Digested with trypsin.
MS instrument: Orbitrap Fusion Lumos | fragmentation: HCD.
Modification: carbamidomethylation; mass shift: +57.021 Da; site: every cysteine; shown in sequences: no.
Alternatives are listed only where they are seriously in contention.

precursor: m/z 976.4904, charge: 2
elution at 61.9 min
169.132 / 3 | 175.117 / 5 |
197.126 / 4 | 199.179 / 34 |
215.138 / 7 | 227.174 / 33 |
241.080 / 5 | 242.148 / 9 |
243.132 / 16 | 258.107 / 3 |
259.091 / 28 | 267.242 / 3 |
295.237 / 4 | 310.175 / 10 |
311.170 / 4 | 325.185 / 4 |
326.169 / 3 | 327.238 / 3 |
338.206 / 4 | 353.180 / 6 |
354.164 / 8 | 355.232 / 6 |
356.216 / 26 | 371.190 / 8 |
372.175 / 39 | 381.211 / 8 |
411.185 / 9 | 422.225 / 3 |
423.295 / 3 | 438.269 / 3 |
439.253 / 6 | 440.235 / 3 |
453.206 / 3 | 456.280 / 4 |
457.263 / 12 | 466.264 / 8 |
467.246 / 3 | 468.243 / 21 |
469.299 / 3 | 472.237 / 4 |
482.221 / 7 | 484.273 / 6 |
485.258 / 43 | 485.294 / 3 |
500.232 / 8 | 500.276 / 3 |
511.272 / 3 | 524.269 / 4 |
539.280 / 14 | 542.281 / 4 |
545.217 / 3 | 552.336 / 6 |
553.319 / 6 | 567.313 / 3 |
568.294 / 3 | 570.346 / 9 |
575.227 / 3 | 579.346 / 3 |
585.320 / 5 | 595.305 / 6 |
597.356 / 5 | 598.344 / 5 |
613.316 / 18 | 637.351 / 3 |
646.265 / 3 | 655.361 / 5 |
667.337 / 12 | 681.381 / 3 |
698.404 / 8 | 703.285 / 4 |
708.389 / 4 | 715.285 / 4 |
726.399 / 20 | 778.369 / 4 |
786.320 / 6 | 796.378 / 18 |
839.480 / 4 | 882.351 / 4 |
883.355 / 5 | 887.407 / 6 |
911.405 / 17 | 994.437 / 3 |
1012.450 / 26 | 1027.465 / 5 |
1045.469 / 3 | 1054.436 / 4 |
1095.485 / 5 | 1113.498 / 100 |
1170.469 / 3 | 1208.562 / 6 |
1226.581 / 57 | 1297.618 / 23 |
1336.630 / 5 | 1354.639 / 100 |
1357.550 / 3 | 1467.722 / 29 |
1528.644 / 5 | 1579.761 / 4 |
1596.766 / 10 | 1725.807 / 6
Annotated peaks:
310.18,y2
381.21,y3
468.24,y4
539.28,y5
667.34,y6
796.38,y7
911.41,y8
1012.45,y9
1113.50,y10
1226.58,y11
1297.62,y12
1354.64,y13
1467.72,y14
1596.77,y15
1725.81,y16
227.17,b2
356.22,b3
485.26,b4
598.34,b5
655.36,b6
726.40,b7
839.48,b8
778.37,y7-H2O
994.44,y9-H2O
1095.49,y10-H2O
1208.56,y11-H2O
1336.63,y13-H2O
338.21,b3-H2O
467.25,b4-H2O
637.35,b6-H2O
708.39,b7-H2O
199.18,a2
457.26,a4
570.35,a5
698.40,a7
197.13,int IT-H2O
215.14,int IT
241.08,int EE-H2O
242.15,int LGA
243.13,int LE
258.11,int EQ
259.09,int EE
354.16,int LEE-H2O
355.23,int LGAI
371.19,int ELGA
372.18,int LEE
Best hit: LLEELGAITTDEQASAYK - high
Molecular formula: C85H138N20O32
Monoisotopic mass: 1950.9786 Da
Bond coverage: 15 of 17
Order not shown by the fragments: Y17-K18